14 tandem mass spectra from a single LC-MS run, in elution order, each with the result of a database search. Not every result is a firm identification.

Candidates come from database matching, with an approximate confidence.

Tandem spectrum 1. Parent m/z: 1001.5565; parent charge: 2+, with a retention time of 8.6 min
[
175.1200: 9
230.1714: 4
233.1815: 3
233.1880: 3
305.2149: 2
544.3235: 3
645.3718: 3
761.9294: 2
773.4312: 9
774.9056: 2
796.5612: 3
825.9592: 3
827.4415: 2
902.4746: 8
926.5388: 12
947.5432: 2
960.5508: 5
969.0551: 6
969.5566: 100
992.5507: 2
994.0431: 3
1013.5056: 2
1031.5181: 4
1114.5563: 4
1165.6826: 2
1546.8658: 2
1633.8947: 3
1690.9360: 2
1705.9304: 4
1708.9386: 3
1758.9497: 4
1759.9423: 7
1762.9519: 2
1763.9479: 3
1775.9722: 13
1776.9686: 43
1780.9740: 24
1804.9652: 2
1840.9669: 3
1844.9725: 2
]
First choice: [TMTpro]-SK[TMTpro]M[Oxidation]EEQTQQIR - probable
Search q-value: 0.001
Residues the ladder does not order: S1-M3, Q8-I10
Peak labels:
969.5566 precursor-CH4SO²⁺
175.1200 y1
773.4312 y6
902.4746 y7
1031.5181 y8
1114.5563 y9-CH4SO
544.3235 y4
796.5612 a2
645.3718 y5
305.2149 cleaved tag
1013.5056 y8-H2O
1165.6826 b5-CH4SO
1546.8658 y10-CH4SO
992.5507 precursor-H2O²⁺

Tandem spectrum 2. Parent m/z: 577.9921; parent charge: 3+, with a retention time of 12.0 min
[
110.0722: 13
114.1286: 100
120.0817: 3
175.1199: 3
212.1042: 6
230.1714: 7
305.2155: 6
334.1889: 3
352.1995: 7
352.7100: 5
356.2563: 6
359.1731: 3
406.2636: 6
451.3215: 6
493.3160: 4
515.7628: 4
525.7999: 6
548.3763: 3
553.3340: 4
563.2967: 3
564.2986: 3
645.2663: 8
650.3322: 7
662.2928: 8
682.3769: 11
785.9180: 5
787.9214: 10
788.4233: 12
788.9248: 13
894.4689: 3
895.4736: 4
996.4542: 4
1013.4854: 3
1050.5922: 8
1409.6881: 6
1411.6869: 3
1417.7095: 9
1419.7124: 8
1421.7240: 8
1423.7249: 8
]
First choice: [TMTpro]-TFEPSSGDRK[TMTpro] - probable
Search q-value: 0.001
Residues the ladder does not order: P4-R9
Peak labels:
682.3769 b3
1050.5922 y7
525.7999 y7²⁺
451.3215 y1
305.2155 cleaved tag
406.2636 b1
553.3340 b2
120.0817 F immonium

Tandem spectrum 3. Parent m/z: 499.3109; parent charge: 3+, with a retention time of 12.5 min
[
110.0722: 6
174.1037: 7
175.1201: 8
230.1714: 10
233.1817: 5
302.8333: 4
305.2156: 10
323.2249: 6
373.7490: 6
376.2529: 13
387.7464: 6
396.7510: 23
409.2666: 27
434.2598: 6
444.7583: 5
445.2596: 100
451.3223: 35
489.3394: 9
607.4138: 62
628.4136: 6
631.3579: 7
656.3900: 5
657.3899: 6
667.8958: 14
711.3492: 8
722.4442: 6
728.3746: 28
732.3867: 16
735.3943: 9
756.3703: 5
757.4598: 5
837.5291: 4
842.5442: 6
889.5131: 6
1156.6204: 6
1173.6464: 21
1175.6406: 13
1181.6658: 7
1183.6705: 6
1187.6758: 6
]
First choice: [TMTpro]-ALREDGVK[TMTpro] - probable
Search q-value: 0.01
Residues the ladder does not order: G6-V7
Peak labels:
445.2596 b5²⁺
607.4138 y3
451.3223 y1
376.2529 b1
305.2156 cleaved tag
489.3394 b2
722.4442 y4
889.5131 b5
387.7464 b4²⁺
628.4136 b3-NH3
323.2249 b3²⁺
757.4598 b4-NH3

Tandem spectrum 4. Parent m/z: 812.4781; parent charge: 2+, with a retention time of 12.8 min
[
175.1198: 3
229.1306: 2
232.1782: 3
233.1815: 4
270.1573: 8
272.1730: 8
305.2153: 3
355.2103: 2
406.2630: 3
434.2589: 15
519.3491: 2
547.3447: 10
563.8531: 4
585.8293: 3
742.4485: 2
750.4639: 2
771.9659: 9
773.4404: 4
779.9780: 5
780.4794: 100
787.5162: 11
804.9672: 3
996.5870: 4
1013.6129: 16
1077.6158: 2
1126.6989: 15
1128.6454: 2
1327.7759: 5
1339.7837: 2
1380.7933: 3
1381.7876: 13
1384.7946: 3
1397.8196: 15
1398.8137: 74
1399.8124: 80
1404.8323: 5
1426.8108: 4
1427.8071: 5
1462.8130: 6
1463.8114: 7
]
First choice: [TMTpro]-ELPEK[TMTpro]M[Oxidation]PR - probable
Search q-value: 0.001
Residues the ladder does not order: P3-E4, K5-M6
Peak labels:
780.4794 precursor-CH4SO²⁺
1013.6129 y6-CH4SO
434.2589 b1
1126.6989 y7-CH4SO
787.5162 y4-CH4SO
547.3447 b2
272.1730 y2
773.4404 b4
305.2153 cleaved tag
406.2630 a1
175.1198 y1
355.2103 y3-CH4SO
519.3491 a2
1077.6158 y6

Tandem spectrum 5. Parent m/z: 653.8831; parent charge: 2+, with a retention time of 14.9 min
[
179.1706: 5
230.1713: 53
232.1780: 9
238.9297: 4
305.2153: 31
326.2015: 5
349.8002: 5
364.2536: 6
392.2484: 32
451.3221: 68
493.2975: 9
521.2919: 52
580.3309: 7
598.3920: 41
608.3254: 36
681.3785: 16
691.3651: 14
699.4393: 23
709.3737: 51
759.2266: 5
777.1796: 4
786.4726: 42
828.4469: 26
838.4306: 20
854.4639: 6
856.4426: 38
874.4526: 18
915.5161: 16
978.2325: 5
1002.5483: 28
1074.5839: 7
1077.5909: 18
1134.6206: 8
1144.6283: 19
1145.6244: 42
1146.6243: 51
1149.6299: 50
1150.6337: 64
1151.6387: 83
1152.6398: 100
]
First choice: no reliable match

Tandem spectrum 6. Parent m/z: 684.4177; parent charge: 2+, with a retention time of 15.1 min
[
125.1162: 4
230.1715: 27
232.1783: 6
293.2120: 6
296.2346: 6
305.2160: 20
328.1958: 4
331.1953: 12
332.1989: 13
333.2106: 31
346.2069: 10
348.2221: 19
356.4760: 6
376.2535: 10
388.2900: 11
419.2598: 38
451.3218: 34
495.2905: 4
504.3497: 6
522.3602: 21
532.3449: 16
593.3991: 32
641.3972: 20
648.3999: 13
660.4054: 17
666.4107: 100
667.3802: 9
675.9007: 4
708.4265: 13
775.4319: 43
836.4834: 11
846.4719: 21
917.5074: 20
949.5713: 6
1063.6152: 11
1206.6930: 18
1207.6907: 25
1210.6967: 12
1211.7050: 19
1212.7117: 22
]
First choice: [TMTpro]-NLQDAAK[TMTpro] - secure
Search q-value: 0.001
Residues the ladder does not order: none
Peak labels:
775.4319 b4
419.2598 b1
451.3218 y1
593.3991 y3
846.4719 b5
522.3602 y2
917.5074 b6
305.2160 cleaved tag
660.4054 b3
532.3449 b2
708.4265 y4
836.4834 y5
346.2069 y4-NH3²⁺
949.5713 y6
504.3497 a2
675.9007 precursor-NH3²⁺

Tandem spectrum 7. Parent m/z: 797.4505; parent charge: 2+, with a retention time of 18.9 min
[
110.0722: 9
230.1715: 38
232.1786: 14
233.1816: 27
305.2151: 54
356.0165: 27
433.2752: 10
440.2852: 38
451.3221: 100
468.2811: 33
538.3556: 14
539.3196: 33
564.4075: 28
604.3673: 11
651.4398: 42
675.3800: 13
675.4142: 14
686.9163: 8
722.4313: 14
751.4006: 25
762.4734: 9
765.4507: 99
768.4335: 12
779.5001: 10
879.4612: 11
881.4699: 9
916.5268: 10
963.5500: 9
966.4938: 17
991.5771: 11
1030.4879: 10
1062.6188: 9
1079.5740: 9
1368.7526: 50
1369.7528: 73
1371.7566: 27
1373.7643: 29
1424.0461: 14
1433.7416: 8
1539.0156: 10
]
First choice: [TMTpro]-YAM[Oxidation]EQSIK[TMTpro] - probable
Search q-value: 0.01
Residues the ladder does not order: M3-E4
Peak labels:
451.3221 y1
765.4507 precursor-CH4SO²⁺
305.2151 cleaved tag
651.4398 y3
440.2852 a1
468.2811 b1
539.3196 b2
564.4075 y2
751.4006 b4-CH4SO
966.4938 b6-CH4SO
879.4612 b5-CH4SO
991.5771 y6-CH4SO
1030.4879 b6
779.5001 y4
762.4734 y4-NH3
1079.5740 b7-CH4SO
1062.6188 y7-CH4SO

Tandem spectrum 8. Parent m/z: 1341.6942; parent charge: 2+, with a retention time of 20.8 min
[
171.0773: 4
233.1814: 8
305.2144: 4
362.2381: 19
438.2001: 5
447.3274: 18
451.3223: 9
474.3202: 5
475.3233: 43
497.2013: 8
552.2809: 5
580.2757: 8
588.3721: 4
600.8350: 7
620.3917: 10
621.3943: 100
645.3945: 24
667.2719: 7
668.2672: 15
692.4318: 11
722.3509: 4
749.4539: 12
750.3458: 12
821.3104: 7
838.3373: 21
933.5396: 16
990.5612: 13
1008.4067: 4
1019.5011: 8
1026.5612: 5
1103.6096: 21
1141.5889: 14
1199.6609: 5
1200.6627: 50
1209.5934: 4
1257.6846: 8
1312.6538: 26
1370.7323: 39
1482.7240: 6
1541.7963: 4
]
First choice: [TMTpro]-GEAGDPGRPGDLGPVGYQGM[Oxidation]K[TMTpro] - uncertain
Peak labels:
362.2381 b1
1141.5889 b9
451.3223 y1
1199.6609 y8
1541.7963 y12
305.2144 cleaved tag

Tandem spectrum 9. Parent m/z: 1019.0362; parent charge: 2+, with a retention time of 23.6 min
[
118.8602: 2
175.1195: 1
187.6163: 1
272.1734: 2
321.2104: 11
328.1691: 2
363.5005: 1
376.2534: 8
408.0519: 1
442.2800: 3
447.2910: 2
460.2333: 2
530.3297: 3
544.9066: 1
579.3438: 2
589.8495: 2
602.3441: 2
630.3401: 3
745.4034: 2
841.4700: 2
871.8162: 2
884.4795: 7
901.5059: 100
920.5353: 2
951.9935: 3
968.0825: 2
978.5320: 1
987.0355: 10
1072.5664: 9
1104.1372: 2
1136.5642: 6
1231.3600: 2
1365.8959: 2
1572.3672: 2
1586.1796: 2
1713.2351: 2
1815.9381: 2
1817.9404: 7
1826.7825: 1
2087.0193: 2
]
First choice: [TMTpro]-AAM[Oxidation]LGQEDPPQHGLPR - probable
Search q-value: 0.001
Residues the ladder does not order: M3-D8, P9-Q11, G13-L14
Peak labels:
901.5059 y8
987.0355 precursor-CH4SO²⁺
1072.5664 b8-CH4SO
376.2534 b1
884.4795 y8-NH3
1136.5642 b8
530.3297 b3-CH4SO
630.3401 int PPQHGL
442.2800 y4
447.2910 b2
272.1734 y2
460.2333 int PPQH
579.3438 y5
175.1195 y1

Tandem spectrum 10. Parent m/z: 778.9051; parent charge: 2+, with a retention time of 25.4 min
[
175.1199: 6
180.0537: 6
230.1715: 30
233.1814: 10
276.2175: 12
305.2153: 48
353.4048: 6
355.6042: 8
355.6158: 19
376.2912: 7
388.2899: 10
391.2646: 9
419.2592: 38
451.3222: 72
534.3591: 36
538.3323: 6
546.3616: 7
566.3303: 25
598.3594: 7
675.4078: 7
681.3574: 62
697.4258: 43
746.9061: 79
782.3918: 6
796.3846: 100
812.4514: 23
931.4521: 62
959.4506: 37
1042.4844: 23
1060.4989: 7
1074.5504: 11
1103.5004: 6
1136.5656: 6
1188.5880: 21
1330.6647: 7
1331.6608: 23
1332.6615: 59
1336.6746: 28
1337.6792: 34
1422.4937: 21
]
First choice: [TMTpro]-NFDDYM[Oxidation]K[TMTpro] - probable
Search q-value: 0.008
Residues the ladder does not order: none
Peak labels:
796.3846 b4
746.9061 precursor-CH4SO²⁺
451.3222 y1
931.4521 a5
681.3574 b3
305.2153 cleaved tag
697.4258 y3-CH4SO
419.2592 b1
959.4506 b5
534.3591 y2-CH4SO
566.3303 b2
812.4514 y4-CH4SO
1042.4844 b6-CH4SO
1074.5504 y6-CH4SO
391.2646 a1
598.3594 y2
538.3323 a2

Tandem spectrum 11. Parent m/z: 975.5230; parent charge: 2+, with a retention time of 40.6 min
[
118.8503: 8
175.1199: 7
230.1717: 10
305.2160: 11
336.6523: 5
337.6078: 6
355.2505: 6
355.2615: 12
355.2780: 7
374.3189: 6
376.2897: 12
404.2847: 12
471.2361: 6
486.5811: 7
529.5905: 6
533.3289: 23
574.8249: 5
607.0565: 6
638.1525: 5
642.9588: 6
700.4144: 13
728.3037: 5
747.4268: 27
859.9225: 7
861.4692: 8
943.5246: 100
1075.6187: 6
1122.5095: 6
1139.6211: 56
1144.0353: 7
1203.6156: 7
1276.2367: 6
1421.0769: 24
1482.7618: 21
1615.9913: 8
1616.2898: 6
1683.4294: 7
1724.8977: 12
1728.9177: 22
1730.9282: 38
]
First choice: [TMTpro]-VEVDGGIM[Oxidation]EGGGQILR - probable
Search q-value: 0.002
Residues the ladder does not order: V3-D4, I7-E9, G10-L15
Peak labels:
943.5246 precursor-CH4SO²⁺
1139.6211 y12-CH4SO
747.4268 b4
533.3289 b2
1482.7618 y15-CH4SO
700.4144 y7
404.2847 b1
376.2897 a1
305.2160 cleaved tag
861.4692 b6
1203.6156 y12
175.1199 y1

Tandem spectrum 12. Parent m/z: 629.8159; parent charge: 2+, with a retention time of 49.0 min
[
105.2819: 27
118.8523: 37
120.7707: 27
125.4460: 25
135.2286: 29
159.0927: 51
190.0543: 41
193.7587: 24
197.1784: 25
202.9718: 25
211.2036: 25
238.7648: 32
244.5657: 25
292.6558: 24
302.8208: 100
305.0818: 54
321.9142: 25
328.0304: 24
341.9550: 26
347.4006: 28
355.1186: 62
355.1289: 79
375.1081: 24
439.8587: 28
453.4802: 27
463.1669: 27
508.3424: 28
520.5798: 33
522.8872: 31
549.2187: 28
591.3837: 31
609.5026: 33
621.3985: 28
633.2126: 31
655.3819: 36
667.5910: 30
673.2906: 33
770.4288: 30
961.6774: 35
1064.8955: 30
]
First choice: [Acetyl]-M[Oxidation]DWLM[Oxidation]GK[TMTpro] - secure
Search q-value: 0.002
Residues the ladder does not order: W3-L4, G6-K7
Peak labels:
305.0818 b2
159.0927 W immonium
190.0543 b1
655.3819 y3
508.3424 y2
463.1669 a3

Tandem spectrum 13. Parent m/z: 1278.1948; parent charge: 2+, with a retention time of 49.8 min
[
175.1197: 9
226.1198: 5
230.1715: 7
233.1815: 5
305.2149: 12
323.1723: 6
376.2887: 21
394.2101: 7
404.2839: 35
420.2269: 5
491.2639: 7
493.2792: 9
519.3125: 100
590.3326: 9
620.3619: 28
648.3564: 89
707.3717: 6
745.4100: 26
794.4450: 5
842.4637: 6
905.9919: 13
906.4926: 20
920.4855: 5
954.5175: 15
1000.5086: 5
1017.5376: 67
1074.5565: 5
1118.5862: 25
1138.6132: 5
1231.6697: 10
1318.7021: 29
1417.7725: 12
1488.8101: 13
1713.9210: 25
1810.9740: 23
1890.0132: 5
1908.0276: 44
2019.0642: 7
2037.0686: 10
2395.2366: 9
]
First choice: [TMTpro]-VDEPPPQAVSLTPGGVSSSALSR - secure
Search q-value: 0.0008
Residues the ladder does not order: P6-Q7, G14-V16, S17-S22
Peak labels:
519.3125 b2
648.3564 b3
1017.5376 y11
1908.0276 y20
404.2839 b1
1318.7021 y14
620.3619 a3
745.4100 b4
1118.5862 y12
1713.9210 y18
1810.9740 y19
376.2887 a1
906.4926 y19²⁺ M+1
954.5175 y20²⁺
905.9919 y19²⁺
1488.8101 y16
1417.7725 y15
305.2149 cleaved tag
2037.0686 y21
1231.6697 y13
493.2792 int PPQAV
590.3326 int PPPQAV
175.1197 y1
2019.0642 y21-H2O
394.2101 int PPQA
491.2639 int PPPQA
707.3717 y7
323.1723 int PPQ
842.4637 b5
1000.5086 y11-NH3
420.2269 int PPPQ
1890.0132 y20-H2O
226.1198 int PQ
920.4855 y10
1138.6132 b8

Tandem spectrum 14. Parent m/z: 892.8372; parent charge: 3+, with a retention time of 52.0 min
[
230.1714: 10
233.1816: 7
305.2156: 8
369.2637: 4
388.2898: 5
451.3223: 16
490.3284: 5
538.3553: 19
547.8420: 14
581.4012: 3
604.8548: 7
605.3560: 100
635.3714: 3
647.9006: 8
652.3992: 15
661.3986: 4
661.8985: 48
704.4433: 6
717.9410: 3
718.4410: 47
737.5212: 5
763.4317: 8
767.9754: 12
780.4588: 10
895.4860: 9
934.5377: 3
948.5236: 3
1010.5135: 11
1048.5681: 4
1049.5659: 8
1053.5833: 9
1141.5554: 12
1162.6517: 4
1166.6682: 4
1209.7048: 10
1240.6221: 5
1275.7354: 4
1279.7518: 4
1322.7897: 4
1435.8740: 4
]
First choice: [TMTpro]-K[TMTpro]LEDDILVMDDQNSK[TMTpro] isolated at M+1 - probable
Residues the ladder does not order: L2-E3
Peak labels:
605.3560 b5²⁺
661.8985 b6²⁺
718.4410 b7²⁺
538.3553 y2
451.3223 y1
652.3992 y3
547.8420 b4²⁺
1141.5554 y7
767.9754 b8²⁺
1010.5135 y6
1209.7048 b5
780.4588 y4
895.4860 y5
763.4317 y4-NH3
305.2156 cleaved tag
490.3284 b3²⁺
1240.6221 y8
737.5212 b1
1435.8740 b7
1322.7897 b6
369.2637 b1²⁺
635.3714 y3-NH3
948.5236 b11²⁺

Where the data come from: This one is from Mus musculus. The study examines how protein solubility (the insoluble proteome) changes in mouse white adipose tissue with aging. Soluble and insoluble tissue fractions were labeled with 18-plex TMT, pooled into one mix, and analyzed as a series of basic pH reverse phase fractions. The sample: run type: fraction series; material: white adipose tissue; fraction: basic pH reverse phase fraction 26. Proteins were digested with trypsin. Mass spectrometer Q Exactive HF, fragmentation HCD.